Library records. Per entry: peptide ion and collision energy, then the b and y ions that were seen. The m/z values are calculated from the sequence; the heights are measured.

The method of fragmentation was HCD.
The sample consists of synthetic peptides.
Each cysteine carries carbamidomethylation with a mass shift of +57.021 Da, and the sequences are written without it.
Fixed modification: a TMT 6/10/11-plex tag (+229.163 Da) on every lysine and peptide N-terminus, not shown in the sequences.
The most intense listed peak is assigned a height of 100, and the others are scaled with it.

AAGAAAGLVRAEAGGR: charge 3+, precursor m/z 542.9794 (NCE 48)
[145.085]=5 (y(3)(2+))
[175.119]=61 (y(1))
[232.140]=6 (y(2))
[289.162]=17 (y(3))
[301.207]=41 (b(1))
[358.694]=4 (y(7)(2+))
[360.199]=68 (y(4))
[372.244]=24 (b(2))
[408.228]=3 (y(8)(2+))
[429.266]=55 (b(3))
[464.770]=2 (y(9)(2+))
[489.242]=17 (y(5))
[493.281]=3 (y(10)(2+))
[500.303]=100 (b(4))
[528.799]=5 (y(11)(2+))
[534.330]=6 (b(10)(2+))
[560.279]=52 (y(6))
[564.318]=5 (y(12)(2+))
[571.340]=95 (b(5))
[599.836]=3 (y(13)(2+))
[628.347]=11 (y(14)(2+))
[634.370]=7 (b(12)(2+))
[642.377]=31 (b(6))
[663.865]=13 (y(15)(2+))
[698.399]=8 (b(14)(2+))
[699.399]=90 (b(7))
[726.910]=3 (b(15)(2+))
[812.483]=13 (b(8))

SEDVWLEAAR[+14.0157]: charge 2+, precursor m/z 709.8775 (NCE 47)
[189.135]=59 (y(1))
[260.172]=4 (y(2))
[317.202]=13 (b(1))
[331.209]=15 (y(3))
[446.245]=9 (b(2))
[460.251]=3 (y(4))
[561.272]=100 (b(3))
[573.336]=5 (y(5))
[660.340]=45 (b(4))
[759.415]=3 (y(6))
[846.419]=22 (b(5))
[858.483]=9 (y(7))
[959.504]=6 (b(6))
[973.510]=2 (y(8))

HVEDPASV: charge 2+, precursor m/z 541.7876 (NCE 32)
[118.086]=7 (y(1))
[205.118]=39 (y(2))
[355.687]=61 (b(4)(2+))
[367.229]=10 (b(1))
[373.208]=11 (y(4))
[404.214]=73 (b(5)(2+))
[439.732]=26 (b(6)(2+))
[466.298]=12 (b(2))
[483.248]=10 (b(7)(2+))
[488.235]=1 (y(5))
[595.340]=16 (b(3))
[710.367]=100 (b(4))
[807.420]=4 (b(5))
[878.457]=27 (b(6))
[965.489]=4 (b(7))

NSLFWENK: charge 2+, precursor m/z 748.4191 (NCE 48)
[344.213]=61 (b(1))
[376.276]=25 (y(1))
[431.245]=100 (b(2))
[490.319]=24 (y(2))
[544.329]=57 (b(3))
[619.361]=15 (y(3))
[691.398]=31 (b(4))
[805.441]=10 (y(4))
[877.477]=5 (b(5))
[952.509]=5 (y(5))
[1006.520]=3 (b(6))

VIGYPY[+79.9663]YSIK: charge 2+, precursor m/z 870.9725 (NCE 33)
[329.239]=82 (b(1))
[376.276]=62 (y(1))
[442.323]=62 (b(2))
[489.360]=16 (y(2))
[499.344]=51 (b(3))
[540.272]=27 (y(6)(2+))
[576.392]=19 (y(3))
[621.804]=5 (y(7)(2+))
[662.407]=100 (b(4))
[706.857]=3 (y(9)(2+))
[739.455]=12 (y(4))
[759.460]=2 (b(5))
[982.485]=3 (y(5))
[1002.490]=4 (b(6))
[1079.538]=96 (y(6))
[1165.553]=5 (b(7))
[1242.601]=16 (y(7))
[1252.585]=4 (b(8))
[1299.622]=45 (y(8))
[1365.669]=6 (b(9))
[1412.706]=35 (y(9))

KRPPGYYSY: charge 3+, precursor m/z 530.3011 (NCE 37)
[182.081]=100 (y(1))
[269.113]=23 (y(2))
[372.268]=4 (b(2)(2+))
[497.832]=16 (b(5)(2+))
[579.363]=41 (b(6)(2+))
[660.895]=21 (b(7)(2+))
[704.411]=13 (b(8)(2+))
[846.367]=3 (y(7))

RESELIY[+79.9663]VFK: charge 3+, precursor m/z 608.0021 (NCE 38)
[193.639]=3 (b(1)(2+))
[258.161]=6 (b(2)(2+))
[262.176]=2 (y(2)(2+))
[301.677]=9 (b(3)(2+))
[366.198]=100 (b(4)(2+))
[376.276]=58 (y(1))
[386.271]=5 (b(1))
[422.740]=69 (b(5)(2+))
[479.282]=71 (b(6)(2+))
[489.767]=2 (y(5)(2+))
[515.314]=2 (b(2))
[523.344]=93 (y(2))
[600.797]=63 (b(7)(2+))
[602.346]=16 (b(3))
[622.413]=48 (y(3))
[650.331]=12 (b(8)(2+))
[723.865]=2 (b(9)(2+))
[731.389]=20 (b(4))
[844.473]=26 (b(5))
[865.442]=42 (y(4))
[957.557]=8 (b(6))
[978.526]=15 (y(5))
[1091.610]=6 (y(6))
[1200.586]=4 (b(7))
[1299.655]=2 (b(8))

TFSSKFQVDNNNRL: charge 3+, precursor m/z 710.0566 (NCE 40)
[132.102]=4 (y(1))
[288.203]=9 (y(2))
[331.218]=37 (b(1))
[402.246]=9 (y(3))
[478.286]=17 (b(2))
[505.308]=37 (b(5)(2+))
[516.289]=7 (y(4))
[565.318]=19 (b(3))
[578.842]=31 (b(6)(2+))
[630.332]=100 (y(5))
[642.871]=53 (b(7)(2+))
[652.350]=10 (b(4))
[692.405]=12 (b(8)(2+))
[738.910]=2 (y(10)(2+))
[745.359]=16 (y(6))
[749.919]=43 (b(9)(2+))
[782.426]=2 (y(11)(2+))
[806.940]=11 (b(10)(2+))
[825.942]=6 (y(12)(2+))
[844.427]=13 (y(7))
[863.962]=8 (b(11)(2+))
[899.476]=9 (y(13)(2+))
[920.983]=15 (b(12)(2+))
[972.486]=11 (y(8))
[1119.554]=11 (y(9))

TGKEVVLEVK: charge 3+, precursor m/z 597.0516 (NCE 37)
[373.252]=5 (b(3)(2+))
[376.276]=43 (y(1))
[437.774]=100 (b(4)(2+))
[475.344]=42 (y(2))
[487.308]=84 (b(5)(2+))
[536.842]=77 (b(6)(2+))
[593.384]=35 (b(7)(2+))
[604.387]=42 (y(3))
[657.905]=30 (b(8)(2+))
[707.440]=5 (b(9)(2+))
[717.471]=33 (y(4))
[874.540]=8 (b(4))
[915.608]=5 (y(6))
[973.608]=6 (b(5))
[1044.650]=1 (y(7))
[1072.677]=5 (b(6))
[1185.761]=2 (b(7))
[1314.803]=3 (b(8))
[1413.872]=1 (b(9))

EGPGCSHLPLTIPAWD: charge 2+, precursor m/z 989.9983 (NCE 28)
[320.124]=34 (y(2))
[391.161]=19 (y(3))
[488.214]=88 (y(4))
[534.261]=53 (b(8)(2+))
[601.298]=9 (y(5))
[639.329]=28 (b(10)(2+))
[689.853]=25 (b(11)(2+))
[746.395]=25 (b(12)(2+))
[830.440]=12 (b(14)(2+))
[912.483]=16 (y(8))
[954.430]=50 (b(7))
[1067.514]=100 (b(8))
[1378.699]=19 (b(11))
[1491.783]=31 (b(12))

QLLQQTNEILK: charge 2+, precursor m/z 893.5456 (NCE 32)
[358.229]=100 (b(1))
[376.276]=91 (y(1))
[471.313]=86 (b(2))
[489.360]=59 (y(2))
[584.397]=78 (b(3))
[602.444]=35 (y(3))
[712.456]=55 (b(4))
[731.486]=15 (y(4))
[840.514]=35 (b(5))
[845.529]=27 (y(5))
[941.562]=17 (b(6))
[946.577]=40 (y(6))
[1055.605]=12 (b(7))
[1074.636]=33 (y(7))
[1184.647]=38 (b(8))
[1202.694]=35 (y(8))
[1297.731]=26 (b(9))
[1315.778]=27 (y(9))
[1410.815]=19 (b(10))
[1428.862]=24 (y(10))